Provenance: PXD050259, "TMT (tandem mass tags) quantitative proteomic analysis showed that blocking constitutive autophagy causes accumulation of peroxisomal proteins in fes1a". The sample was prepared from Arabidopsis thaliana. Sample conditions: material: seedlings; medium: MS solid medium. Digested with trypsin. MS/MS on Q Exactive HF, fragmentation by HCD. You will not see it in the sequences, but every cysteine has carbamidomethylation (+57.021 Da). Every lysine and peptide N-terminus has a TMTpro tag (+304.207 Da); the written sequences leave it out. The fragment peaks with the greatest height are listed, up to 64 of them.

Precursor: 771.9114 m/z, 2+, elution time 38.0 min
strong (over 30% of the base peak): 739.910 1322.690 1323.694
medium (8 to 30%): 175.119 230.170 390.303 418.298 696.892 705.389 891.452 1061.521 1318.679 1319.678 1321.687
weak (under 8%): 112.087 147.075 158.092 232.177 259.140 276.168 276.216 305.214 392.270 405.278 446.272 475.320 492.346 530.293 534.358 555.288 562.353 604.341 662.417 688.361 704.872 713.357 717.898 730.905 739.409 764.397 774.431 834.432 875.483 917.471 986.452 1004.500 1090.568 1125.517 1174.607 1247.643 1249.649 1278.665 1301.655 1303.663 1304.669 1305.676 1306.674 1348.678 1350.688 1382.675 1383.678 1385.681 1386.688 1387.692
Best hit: LGSM(ox)ETGTGLTR
Probability correct: 99%
Competing matches: none
Modified residues: oxidation on M4
Calculated mass: 1541.8044 Da
Precursor error: +2.5 ppm
Matched intensity: 49%
Bond coverage: 9 of 11
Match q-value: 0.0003
Neutral mass: 1541.808 Da
Residues the ladder does not order: G7-T8, G9-L10
Identified fragments:
Imm-R-NH3: 112.087
y1-NH3: 158.092
y1: 175.119
y2-NH3: 259.140
y2: 276.168
tag ion: 305.214
a1: 390.303
b1: 418.298
y4: 446.272
b2: 475.320
y5-NH3: 530.293
a3: 534.358
b3: 562.353
y6: 604.341
y7-NH3: 688.361
y7: 705.389
prec-CH4SO++: 739.910
b5-CH4SO: 774.431
y8: 834.432
b6-CH4SO: 875.483
y9-CH4SO: 917.471
y10-CH4SO: 1004.500
y11-CH4SO: 1061.521
b9-CH4SO: 1090.568
y11: 1125.517
b10-H2O: 1249.649
b11-H2O: 1350.688